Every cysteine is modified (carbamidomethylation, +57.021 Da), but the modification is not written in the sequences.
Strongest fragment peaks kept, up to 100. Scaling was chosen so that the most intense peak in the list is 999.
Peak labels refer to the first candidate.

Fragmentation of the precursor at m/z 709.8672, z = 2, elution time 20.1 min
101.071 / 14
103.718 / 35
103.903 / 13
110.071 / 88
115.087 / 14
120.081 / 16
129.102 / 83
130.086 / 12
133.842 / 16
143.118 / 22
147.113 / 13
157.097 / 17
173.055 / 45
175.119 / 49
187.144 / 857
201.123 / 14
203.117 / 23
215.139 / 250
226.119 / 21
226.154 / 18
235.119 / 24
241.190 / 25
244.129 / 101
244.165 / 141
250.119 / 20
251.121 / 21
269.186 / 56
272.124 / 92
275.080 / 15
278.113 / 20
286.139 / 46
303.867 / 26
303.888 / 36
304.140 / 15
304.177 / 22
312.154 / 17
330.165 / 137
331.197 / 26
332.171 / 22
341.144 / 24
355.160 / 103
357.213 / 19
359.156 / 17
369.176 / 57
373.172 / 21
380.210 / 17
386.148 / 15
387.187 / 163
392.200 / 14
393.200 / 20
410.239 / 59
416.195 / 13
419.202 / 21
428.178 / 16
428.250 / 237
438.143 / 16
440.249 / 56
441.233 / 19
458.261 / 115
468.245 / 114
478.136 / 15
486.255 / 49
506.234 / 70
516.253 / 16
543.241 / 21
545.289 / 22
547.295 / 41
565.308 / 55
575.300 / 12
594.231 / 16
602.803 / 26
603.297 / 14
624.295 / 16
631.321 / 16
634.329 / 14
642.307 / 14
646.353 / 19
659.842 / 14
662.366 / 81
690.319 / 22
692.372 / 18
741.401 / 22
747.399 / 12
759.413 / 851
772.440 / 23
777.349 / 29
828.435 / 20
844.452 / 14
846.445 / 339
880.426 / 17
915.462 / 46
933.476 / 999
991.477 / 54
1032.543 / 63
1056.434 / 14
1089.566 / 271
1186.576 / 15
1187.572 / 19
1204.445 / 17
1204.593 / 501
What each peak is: 147.113 = y1 +K, 244.165 = y2 +P, 331.197 = y3 +S, 428.250 = y4 +P, 565.308 = y5 +H, 662.366 = y6 +P, 759.413 = y7 +P, 380.210 = y7^2+, 846.445 = y8 +S, 933.476 = y9 +S, 1032.543 = y10 +V, 1089.566 = y11 +G, 545.289 = y11^2+, 1204.593 = y12 +N(deam), 602.803 = y12^2+, 215.139 = b2 +TL, 330.165 = b3 +N(deam), 387.187 = b4 +G, 486.255 = b5 +V, 991.477 = b10, 129.102 = y1-H2O, 130.086 = y1-NH3, 226.154 = y2-H2O, 410.239 = y4-H2O, 547.295 = y5-H2O, 741.401 = y7-H2O, 828.435 = y8-H2O, 915.462 = y9-H2O, 1186.576 = y12-H2O, 1187.572 = y12-NH3, 312.154 = b3-H2O, 369.176 = b4-H2O, 468.245 = b5-H2O, 642.307 = b7-H2O, 187.144 = a2, 458.261 = a5, 157.097 = internal GV, 173.055 = internal N(deam)G, 226.119 = internal GVS-H2O, 235.119 = internal PH, 244.129 = internal GVS, 272.124 = internal N(deam)GV, 286.139 = internal LN(deam)G, 332.171 = internal PPH, 359.156 = internal N(deam)GVS, 419.202 = internal SPPH, 516.253 = internal PPHPS, 110.071 = imm. H
Candidate sequences:
  TLN(deam)GVSSPPHPSPK 0.99
Theoretical neutral mass: 1417.7201 Da | Precursor error: -0.2 ppm | Cleavages seen: 12 of 13

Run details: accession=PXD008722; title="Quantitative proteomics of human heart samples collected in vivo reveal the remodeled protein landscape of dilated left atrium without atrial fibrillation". The sample under study is from Homo sapiens. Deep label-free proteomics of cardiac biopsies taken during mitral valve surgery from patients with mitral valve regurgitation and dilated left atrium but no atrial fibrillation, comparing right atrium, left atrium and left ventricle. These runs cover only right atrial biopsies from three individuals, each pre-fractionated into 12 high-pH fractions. Sample details: material: right atrium biopsy; clinical group: mitral valve regurgitation; fraction: 1. Proteins were subjected to digestion with trypsin. Instrument and fragmentation method: Q Exactive, HCD.